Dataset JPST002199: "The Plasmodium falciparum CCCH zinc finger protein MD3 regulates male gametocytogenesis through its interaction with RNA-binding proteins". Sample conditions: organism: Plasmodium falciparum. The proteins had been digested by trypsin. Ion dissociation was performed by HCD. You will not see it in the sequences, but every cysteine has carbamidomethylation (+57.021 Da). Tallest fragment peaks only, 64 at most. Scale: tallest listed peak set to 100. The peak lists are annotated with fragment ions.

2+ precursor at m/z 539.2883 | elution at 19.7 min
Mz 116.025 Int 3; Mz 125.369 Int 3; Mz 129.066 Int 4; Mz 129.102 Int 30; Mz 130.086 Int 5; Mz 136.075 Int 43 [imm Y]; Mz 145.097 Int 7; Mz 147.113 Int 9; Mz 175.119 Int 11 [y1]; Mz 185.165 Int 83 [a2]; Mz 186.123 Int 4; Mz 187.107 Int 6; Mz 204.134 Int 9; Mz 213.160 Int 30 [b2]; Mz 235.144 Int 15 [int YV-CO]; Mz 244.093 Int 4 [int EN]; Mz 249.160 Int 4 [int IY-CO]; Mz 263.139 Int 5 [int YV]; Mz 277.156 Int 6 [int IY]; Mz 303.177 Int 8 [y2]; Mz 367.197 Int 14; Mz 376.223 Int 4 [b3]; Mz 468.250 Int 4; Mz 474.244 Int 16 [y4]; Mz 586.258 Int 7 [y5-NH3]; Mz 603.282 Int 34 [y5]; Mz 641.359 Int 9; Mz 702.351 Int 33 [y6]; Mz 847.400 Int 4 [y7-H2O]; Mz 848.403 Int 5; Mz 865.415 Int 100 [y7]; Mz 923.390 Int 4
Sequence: VIYVENGQR - 99%
Mods: none; Molecular formula: C47H76N14O15; Calculated monoisotopic mass: 1076.5615 Da; Explained intensity: 78%